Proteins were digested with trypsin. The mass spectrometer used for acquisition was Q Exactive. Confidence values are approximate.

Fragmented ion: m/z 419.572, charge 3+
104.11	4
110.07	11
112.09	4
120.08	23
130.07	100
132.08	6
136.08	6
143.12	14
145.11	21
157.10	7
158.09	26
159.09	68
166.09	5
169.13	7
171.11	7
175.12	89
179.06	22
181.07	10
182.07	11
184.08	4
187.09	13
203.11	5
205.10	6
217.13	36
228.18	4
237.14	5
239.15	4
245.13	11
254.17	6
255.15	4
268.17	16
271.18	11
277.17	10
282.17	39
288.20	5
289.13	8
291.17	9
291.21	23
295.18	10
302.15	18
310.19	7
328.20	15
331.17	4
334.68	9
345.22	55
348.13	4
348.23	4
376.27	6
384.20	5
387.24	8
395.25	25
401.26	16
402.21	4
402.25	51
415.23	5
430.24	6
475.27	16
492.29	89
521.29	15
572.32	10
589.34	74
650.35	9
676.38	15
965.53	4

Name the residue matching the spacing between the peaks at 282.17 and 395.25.
For a gap of 113.08, the match is leucine or isoleucine (L/I), with residue mass 113.08.

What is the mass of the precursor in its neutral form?
1255.694 Da, obtained as 3 × (m/z − 1.00728).

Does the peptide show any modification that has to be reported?
Yes, modified as follows: an iTRAQ 4-plex tag on the N-terminus.

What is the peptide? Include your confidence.
(itraq4)-HLWSPFGLR
Estimated confidence: 99%

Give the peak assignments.
y(1)+ 175.12 | y(2)+ 288.20 | y(3)+ 345.22 | y(4)+ 492.29 | y(5)+ 589.34 | y(5)++ 295.18 | y(6)+ 676.38 | b(1)+ 282.17 | b(2)+ 395.25 | b(3)++ 291.17 | b(4)++ 334.68 | y(1)-NH3+ 158.09 | y(2)-NH3+ 271.18 | y(3)-NH3+ 328.20 | y(4)-NH3+ 475.27 | y(5)-NH3+ 572.32 | b(4)-H2O+ 650.35 | a(1)+ 254.17 | internal-GL-CO 143.12 | internal-GL 171.11 | internal-FG 205.10 | internal-PF-CO 217.13 | internal-PF 245.13 | internal-PFG 302.15 | internal-PFGL 415.23 | immonium H 110.07 | immonium R-NH3 112.09 | immonium F 120.08 | immonium W 159.09 | tag ion 145.11

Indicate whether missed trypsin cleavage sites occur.
Missed sites: 0.